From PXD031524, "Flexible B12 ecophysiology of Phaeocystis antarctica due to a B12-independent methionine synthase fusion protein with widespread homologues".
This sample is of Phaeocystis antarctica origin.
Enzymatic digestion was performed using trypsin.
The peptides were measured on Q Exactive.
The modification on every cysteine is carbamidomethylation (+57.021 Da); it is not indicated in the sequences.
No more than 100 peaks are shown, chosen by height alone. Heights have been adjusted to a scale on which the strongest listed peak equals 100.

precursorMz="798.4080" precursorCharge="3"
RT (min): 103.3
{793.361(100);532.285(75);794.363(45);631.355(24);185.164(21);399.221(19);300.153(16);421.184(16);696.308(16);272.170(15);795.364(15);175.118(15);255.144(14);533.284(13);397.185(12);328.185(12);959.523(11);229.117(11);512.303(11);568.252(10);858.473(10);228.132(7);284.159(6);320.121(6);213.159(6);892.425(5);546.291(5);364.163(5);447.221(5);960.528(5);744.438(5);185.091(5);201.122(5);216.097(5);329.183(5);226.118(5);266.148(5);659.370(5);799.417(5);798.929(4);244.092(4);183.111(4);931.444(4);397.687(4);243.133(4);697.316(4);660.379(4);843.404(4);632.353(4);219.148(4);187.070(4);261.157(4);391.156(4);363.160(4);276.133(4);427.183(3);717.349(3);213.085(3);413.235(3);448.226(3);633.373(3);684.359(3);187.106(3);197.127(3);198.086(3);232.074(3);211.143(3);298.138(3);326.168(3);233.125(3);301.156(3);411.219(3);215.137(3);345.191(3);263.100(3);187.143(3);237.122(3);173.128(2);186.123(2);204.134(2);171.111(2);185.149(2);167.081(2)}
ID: VIDALFPSVLGGTCAVPGAFGCGK [high, 99%]
Formula: C107H169N27O31S2; Theoretical neutral mass: 2392.1919 Da; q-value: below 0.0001; Protein match: H(+)-transporting two-sector ATPase (PANT1444_LOCUS12218, A0A7S0HS40); Position in protein: 218-241
Fragment ions:
793.361	y8
794.363	y8 M+1
185.164	a2
399.221	b4
300.153	internal IDA
421.184	y4
696.308	y7
795.364	y8 M+2
397.185	y8²⁺
328.185	b3
229.117	internal ID
512.303	b5
568.252	y5
228.132	internal LGG
284.159	internal PSV
213.159	b2
892.425	y9
364.163	y3
447.221	internal DALF
185.091	internal PS
201.122	internal ID-CO
216.097	internal GGT
226.118	internal PGA
266.148	internal PSV-H2O
659.370	b6
397.687	y8²⁺ M+1
697.316	y7 M+1
187.070	internal DA
261.157	internal LF
276.133	internal GAF
413.235	internal IDAL
448.226	internal DALF M+1
187.106	y2-NH3
197.127	internal VP
198.086	internal GGT-H2O
232.074	internal CA
301.156	internal IDA M+1
186.123	y2-H2O
204.134	y2
171.111	internal LG
167.081	internal PS-H2O
Probably co-isolated: FDGALNVDVTEFQTNLVPYPR/3 at m/z 799.07, with y1 175.118, b2 263.100, y2 272.170, b3 320.121, b4 391.156, y4 532.285, y5 631.355, b7 717.349, y6 744.438, y7 858.473, b9 931.444, y8 959.523